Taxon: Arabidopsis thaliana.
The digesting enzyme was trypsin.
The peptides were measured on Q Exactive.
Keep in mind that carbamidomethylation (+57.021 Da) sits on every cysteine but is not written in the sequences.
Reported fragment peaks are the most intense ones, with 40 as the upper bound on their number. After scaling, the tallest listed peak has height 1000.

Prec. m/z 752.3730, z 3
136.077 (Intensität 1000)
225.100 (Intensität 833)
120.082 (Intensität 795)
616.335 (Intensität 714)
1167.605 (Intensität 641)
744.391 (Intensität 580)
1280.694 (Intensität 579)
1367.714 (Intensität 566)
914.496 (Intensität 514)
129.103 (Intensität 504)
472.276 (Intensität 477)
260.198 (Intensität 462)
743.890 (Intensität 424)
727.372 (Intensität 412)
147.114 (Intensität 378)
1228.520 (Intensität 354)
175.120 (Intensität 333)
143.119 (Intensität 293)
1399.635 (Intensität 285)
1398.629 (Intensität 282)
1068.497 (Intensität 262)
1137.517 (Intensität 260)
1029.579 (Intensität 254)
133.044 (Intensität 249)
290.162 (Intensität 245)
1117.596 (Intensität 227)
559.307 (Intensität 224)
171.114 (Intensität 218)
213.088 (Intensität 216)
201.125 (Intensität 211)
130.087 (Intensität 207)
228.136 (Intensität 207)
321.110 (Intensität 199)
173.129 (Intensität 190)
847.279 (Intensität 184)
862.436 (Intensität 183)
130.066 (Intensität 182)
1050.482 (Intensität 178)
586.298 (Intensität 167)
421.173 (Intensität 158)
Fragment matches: 147.114 -> y1 +K, 260.198 -> y2 +L, 472.276 -> y4 +PD, 559.307 -> y5 +S, 616.335 -> y6 +G, 744.391 -> y7 +Q, 914.496 -> y9 +GL, 1068.497 -> b9, 1228.520 -> b10 +C, 1398.629 -> b12 +IG, 129.103 -> y1-H2O, 130.087 -> y1-NH3, 727.372 -> y7-NH3, 1050.482 -> b9-H2O, 120.082 -> imm(F), 133.044 -> imm(C(cam)), 1399.635 -> b12 isotope
Best hit: (-17.03)-QWGSQLHTFCIGLQGSPDLK (near certain)
Modifications: cyclisation to pyroglutamate on the N-terminus | Chemical formula: C101H151N27O30S | Monoisotopic mass: 2254.0841 Da | Cleavages seen: 10 of 19 | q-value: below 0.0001 | Measured neutral mass: 2254.097 Da | Stretches of unproven order: Q1-F9, P17-D18